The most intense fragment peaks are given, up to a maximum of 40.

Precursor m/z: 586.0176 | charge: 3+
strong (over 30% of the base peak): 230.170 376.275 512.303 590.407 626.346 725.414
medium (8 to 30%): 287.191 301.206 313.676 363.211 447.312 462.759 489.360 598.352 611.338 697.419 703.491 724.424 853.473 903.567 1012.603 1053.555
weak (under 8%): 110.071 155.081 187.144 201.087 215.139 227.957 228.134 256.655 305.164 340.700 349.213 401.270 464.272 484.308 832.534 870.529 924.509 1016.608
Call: [TMT6plex]-GPQNVQAELTLK[TMT6plex] (high, 99%)
Modifications: a TMT 6/10/11-plex tag on the N-terminus and a TMT 6/10/11-plex tag on K12; Calculated monoisotopic mass: 1755.0296 Da; Intensity explained: 75%; Backbone bonds with an ion: 10 of 11; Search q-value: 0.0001; Order taken from the database: P2-Q3
Peak annotations: int(LT-CO) at 187.144, int(AE) at 201.087, int(LT) at 215.139, int(VQ) at 228.134, intact tag at 230.170, b1 at 287.191, y1 at 376.275, a3 at 484.308, y2 at 489.360, b3 at 512.303, y3 at 590.407, a4 at 598.352, b4 at 626.346, a5 at 697.419, y4 at 703.491, b5 at 725.414, y5 at 832.534, b6 at 853.473, y6 at 903.567, b7 at 924.509, b8 at 1053.555

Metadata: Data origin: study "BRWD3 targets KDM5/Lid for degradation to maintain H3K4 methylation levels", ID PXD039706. The biological material was derived from Drosophila melanogaster. Sample conditions: material: embryos; time: 18-24 h after egg laying; extract: anti-HA immunoprecipitation; mixed conditions: BRWD3-HA IP and Oregon-R control IP, 3 replicates each. The digest was prepared with trypsin. Fragmentation: HCD; instrument: Orbitrap Fusion.